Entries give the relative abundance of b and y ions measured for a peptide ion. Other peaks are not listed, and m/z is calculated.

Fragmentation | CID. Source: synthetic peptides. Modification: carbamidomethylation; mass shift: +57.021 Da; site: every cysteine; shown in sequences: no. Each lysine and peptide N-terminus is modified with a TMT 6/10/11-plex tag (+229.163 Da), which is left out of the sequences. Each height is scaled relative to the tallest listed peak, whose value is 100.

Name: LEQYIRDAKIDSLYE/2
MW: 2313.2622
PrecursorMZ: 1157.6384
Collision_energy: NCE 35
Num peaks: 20
472.297 2 b(2)+
600.355 2 b(3)+
763.419 2 b(4)+
788.467 12 b(9)++
845.009 9 b(10)++
857.964 2 y(12)++
876.503 2 b(5)+
902.522 100 b(11)++
921.994 4 y(13)++
946.038 12 b(12)++
1002.580 10 b(13)++
1032.604 3 b(6)+
1084.112 11 b(14)++
1096.609 2 y(7)+
1147.631 7 b(7)+
1167.646 7 y(8)+
1218.668 1 b(8)+
1282.673 2 y(9)+
1438.774 1 y(10)+
1575.926 1 b(9)+

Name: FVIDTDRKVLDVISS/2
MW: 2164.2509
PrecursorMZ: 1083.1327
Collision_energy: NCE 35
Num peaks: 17
377.239 3 b(1)+
476.307 3 b(2)+
589.391 2 b(3)+
623.390 2 y(9)++
704.418 14 b(4)+
717.429 2 b(8)++
731.427 6 y(11)++
766.964 8 b(9)++
823.506 11 b(10)++
845.483 1 y(13)++
881.019 100 b(11)++
920.493 17 b(6)+
930.553 28 b(12)++
987.095 28 b(13)++
1030.611 10 b(14)++
1245.773 12 y(9)+
1461.847 6 y(11)+

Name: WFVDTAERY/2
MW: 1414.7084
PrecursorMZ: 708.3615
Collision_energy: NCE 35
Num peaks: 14
338.182 11 y(2)+
416.250 13 b(1)+
538.262 2 y(4)+
563.318 12 b(2)+
617.825 24 b(8)++
639.310 97 y(5)+
662.386 12 b(3)+
754.337 6 y(6)+
777.413 100 b(4)+
853.405 9 y(7)+
878.461 8 b(5)+
949.498 9 b(6)+
1000.473 24 y(8)+
1078.541 19 b(7)+

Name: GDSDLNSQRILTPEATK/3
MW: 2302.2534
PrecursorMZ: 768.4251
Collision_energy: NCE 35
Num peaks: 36
287.192 2 b(1)+
376.276 15 y(1)+
387.732 5 y(5)++
402.219 28 b(2)+
438.255 1 y(6)++
477.323 12 y(2)+
489.251 3 b(3)+
548.361 36 y(3)+
601.802 31 b(9)++
604.278 97 b(4)+
629.390 5 y(9)++
658.344 10 b(10)++
677.403 4 y(4)+
693.419 6 y(10)++
714.886 29 b(11)++
717.362 15 b(5)+
736.935 12 y(11)++
774.456 49 y(5)+
793.957 6 y(12)++
813.936 3 b(13)++
831.405 17 b(6)+
850.499 100 y(13)++
875.504 21 y(6)+
878.457 43 b(14)++
908.012 4 y(14)++
913.976 5 b(15)++
918.437 6 b(7)+
951.528 32 y(15)++
964.500 12 b(16)++
988.588 14 y(7)+
1009.042 5 y(16)++
1046.495 5 b(8)+
1101.672 13 y(8)+
1315.680 1 b(10)+
1428.764 2 b(11)+
1529.812 4 b(12)+

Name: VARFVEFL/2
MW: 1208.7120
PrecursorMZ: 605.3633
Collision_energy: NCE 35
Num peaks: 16
279.170 17 y(2)+
329.239 5 b(1)+
352.226 4 b(4)++
400.276 7 b(2)+
401.760 7 b(5)++
408.213 1 y(3)+
466.282 100 b(6)++
507.281 1 y(4)+
539.816 69 b(7)++
556.377 22 b(3)+
703.445 1 b(4)+
802.514 5 b(5)+
810.451 2 y(6)+
881.488 14 y(7)+
931.556 11 b(6)+
1078.625 4 b(7)+

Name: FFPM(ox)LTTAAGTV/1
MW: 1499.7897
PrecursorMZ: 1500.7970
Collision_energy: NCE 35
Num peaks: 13
524.307 43 b(2)+
620.325 2 y(7)+
621.360 5 b(3)+
768.395 10 b(4)+
881.479 25 b(5)+
977.497 23 y(10)+
982.527 26 b(6)+
1083.575 45 b(7)+
1124.566 12 y(11)+
1154.612 81 b(8)+
1225.649 100 b(9)+
1282.670 45 b(10)+
1383.718 75 b(11)+